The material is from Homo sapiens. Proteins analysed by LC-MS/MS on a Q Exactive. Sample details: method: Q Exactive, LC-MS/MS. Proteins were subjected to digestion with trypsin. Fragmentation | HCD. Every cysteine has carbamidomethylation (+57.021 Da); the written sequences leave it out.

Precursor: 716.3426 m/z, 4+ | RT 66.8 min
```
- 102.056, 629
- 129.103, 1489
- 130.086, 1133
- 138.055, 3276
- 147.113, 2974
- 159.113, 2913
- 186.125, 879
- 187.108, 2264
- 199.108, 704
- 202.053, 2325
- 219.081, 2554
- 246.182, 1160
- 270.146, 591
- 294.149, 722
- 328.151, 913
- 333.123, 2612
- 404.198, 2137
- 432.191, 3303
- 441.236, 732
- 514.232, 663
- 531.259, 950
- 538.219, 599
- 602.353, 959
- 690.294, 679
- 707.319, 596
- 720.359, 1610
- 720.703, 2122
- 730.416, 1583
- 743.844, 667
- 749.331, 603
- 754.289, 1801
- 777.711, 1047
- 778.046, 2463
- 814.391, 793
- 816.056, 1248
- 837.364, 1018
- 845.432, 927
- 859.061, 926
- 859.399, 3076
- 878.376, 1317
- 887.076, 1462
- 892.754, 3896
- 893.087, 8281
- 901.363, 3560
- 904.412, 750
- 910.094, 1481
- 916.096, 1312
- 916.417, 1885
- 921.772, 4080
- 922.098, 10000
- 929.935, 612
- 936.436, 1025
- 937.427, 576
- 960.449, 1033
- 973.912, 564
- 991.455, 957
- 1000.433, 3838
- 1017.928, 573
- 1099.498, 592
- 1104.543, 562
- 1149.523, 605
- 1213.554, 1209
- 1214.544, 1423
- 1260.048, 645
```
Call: VSTEN[+0.9840]GDAPRERGSSLSGTDDGAQEVVK (prob. 90%)
PTMs: deamidation on N5 | Chemical formula: C114H188N36O50 | Monoisotopic mass: 2861.3275 Da | Precursor error: +4.8 ppm | Explained intensity: 47% | Bonds covered: 13 of 27 | From protein: Brefeldin A-inhibited guanine nucleotide-exchange protein 2 (ARFGEF2, Q9Y6D5) | Position in protein: 263-290 | Protein's organism: Homo sapiens | Precursor neutral mass: 2861.341 Da | Residues the ladder does not order: G6-D7, A8-G18, G22-A23, Q24-V26
Interpreted peaks: 147.113 is y1 | 246.182 is y2 | 602.353 is y5 | 730.416 is y7 | 845.432 is y8 | 960.449 is y9 | 531.259 is y10^2 | 720.359 is y21^3 | 777.711 is y23^3 | 816.056 is y24^3 | 859.061 is y25^3 | 892.754 is y26^3 | 921.772 is y27^3 | 187.108 is b2 | 129.103 is y1-H2O | 130.086 is y1-NH3 | 270.146 is b3-H2O | 159.113 is a2 | 102.056 is imm E | 778.046 is y23^3 isotope | 893.087 is y26^3 isotope | 922.098 is y27^3 isotope